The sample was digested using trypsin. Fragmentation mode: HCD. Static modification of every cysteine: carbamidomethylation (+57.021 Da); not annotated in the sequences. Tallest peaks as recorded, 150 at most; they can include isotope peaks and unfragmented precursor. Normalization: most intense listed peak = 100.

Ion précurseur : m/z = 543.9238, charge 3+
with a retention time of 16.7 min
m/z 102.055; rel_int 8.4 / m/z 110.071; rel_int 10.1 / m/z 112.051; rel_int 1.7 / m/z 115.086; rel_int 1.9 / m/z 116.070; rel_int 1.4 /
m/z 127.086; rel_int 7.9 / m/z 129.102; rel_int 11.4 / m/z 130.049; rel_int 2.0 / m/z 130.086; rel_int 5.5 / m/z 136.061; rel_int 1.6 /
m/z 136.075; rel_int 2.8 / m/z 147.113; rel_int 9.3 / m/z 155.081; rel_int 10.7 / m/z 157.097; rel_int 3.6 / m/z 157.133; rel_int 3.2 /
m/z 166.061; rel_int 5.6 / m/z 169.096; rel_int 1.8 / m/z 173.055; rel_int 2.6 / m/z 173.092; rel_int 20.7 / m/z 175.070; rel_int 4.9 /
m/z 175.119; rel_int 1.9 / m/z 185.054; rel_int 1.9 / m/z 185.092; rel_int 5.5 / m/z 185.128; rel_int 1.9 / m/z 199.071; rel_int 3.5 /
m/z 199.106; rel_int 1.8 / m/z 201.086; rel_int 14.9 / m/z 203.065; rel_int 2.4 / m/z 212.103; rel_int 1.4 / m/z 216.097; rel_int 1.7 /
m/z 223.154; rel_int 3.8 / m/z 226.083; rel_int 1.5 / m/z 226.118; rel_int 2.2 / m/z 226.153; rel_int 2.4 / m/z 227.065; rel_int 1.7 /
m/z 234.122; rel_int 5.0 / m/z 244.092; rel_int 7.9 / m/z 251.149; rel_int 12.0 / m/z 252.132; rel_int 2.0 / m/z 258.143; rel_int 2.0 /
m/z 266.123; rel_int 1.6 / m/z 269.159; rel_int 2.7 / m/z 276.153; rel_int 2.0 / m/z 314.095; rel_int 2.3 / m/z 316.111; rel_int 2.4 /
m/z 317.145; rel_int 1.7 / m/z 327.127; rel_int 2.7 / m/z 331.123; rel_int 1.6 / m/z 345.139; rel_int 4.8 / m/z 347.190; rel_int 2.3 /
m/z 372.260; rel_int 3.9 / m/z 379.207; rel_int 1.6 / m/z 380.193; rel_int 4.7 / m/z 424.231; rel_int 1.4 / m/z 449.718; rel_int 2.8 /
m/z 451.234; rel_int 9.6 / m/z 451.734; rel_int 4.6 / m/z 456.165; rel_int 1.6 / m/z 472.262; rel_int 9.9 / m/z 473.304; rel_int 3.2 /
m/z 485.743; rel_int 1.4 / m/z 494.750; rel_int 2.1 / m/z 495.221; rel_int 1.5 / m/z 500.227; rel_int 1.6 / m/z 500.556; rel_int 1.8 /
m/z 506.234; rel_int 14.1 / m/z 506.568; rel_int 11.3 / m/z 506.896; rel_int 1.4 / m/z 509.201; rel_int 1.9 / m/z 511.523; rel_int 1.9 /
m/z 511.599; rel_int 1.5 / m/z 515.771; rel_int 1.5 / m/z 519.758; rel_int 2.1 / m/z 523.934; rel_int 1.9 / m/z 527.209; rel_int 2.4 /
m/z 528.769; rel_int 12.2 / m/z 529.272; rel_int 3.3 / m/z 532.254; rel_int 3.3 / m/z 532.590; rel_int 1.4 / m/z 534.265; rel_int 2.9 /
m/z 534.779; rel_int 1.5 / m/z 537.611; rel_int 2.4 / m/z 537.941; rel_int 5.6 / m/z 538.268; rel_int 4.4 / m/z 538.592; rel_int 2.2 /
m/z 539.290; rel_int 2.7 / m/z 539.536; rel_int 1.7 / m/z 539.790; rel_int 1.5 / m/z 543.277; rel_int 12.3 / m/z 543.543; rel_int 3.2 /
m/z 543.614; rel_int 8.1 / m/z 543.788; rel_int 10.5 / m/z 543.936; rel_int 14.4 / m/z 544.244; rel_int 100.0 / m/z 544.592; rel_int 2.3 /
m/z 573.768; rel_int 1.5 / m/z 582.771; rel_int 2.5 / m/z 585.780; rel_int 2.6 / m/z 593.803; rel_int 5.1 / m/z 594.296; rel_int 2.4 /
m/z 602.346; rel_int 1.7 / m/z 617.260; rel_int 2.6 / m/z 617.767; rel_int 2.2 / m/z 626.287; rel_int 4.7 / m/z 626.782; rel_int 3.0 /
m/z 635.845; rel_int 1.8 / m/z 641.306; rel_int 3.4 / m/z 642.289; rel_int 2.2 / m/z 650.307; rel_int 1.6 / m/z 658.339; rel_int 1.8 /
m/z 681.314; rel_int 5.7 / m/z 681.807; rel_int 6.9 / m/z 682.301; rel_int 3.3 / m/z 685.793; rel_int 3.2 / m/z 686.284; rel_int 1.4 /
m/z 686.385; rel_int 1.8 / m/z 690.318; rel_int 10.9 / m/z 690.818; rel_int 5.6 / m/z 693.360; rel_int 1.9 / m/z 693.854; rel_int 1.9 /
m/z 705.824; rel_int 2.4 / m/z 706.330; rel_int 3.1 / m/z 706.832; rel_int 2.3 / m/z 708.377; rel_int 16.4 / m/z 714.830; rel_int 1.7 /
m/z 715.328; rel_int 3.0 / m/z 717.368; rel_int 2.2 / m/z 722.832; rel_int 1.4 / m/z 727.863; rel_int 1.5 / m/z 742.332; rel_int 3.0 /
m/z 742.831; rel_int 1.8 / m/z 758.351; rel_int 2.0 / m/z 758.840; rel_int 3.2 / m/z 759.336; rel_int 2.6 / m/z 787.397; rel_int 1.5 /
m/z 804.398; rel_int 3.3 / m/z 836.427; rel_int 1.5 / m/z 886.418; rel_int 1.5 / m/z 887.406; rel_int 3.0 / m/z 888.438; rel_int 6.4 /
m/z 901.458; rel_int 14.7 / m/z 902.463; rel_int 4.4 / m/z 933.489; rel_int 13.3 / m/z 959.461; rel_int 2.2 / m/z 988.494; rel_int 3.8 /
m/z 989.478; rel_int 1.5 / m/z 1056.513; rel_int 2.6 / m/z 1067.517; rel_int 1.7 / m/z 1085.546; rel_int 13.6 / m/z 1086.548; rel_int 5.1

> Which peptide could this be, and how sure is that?
AEDGATPSPSN[Deamidated]ETPKK
Confidence in the match: 0.95
Next best: none found

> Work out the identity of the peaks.
102.055	immonium E
129.102	y1-18
130.086	y1-17
147.113	y1
173.092	a2
201.086	b2
244.092	int. DGA
316.111	b3
345.139	int. DGAT
372.260	y3
451.234	y8^2
451.734	y8^2 13C
473.304	y4
485.743	y9-18^2
494.750	y9^2
527.209	b6-18
534.265	y10-18^2
593.803	y11^2
602.346	y5
706.330	y14-18^2
706.832	y14-18^2 13C
717.368	y6
742.332	b15^2
742.831	b15^2 13C
804.398	y7
901.458	y8
902.463	y8 13C
988.494	y9
1085.546	y10
1086.548	y10 13C

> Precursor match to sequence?
Theoretical m/z 543.9249; mass error -2.1 ppm.